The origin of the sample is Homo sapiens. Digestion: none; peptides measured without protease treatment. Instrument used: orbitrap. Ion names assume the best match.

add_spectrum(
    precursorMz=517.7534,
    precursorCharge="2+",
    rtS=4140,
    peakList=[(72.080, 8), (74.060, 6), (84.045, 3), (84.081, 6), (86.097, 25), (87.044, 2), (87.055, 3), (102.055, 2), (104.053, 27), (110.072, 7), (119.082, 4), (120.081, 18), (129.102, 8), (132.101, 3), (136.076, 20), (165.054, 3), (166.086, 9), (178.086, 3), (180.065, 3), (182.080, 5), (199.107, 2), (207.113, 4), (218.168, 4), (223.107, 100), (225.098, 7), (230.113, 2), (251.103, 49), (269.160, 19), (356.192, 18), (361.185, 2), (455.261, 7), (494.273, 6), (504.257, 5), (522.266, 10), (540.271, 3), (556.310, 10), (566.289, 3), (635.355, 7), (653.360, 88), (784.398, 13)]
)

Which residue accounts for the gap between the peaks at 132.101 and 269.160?
Observed difference: 137.059. Matching residue: histidine (H). Residue mass: 137.059.

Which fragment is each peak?
- imm V, 72.080
- imm T, 74.060
- imm L/I, 86.097
- imm M, 104.053
- imm H, 110.072
- y_1, 132.101
- imm Y, 136.076
- internal PT, 199.107
- a_2, 223.107
- internal SH, 225.098
- b_2, 251.103
- y_2, 269.160
- y_3, 356.192
- y_4, 455.261
- internal PTVSH, 522.266
- y_5, 556.310
- y_6-18, 635.355
- y_6, 653.360
- y_7, 784.398

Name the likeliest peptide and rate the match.
SYMPTVSHL
Conf.: very high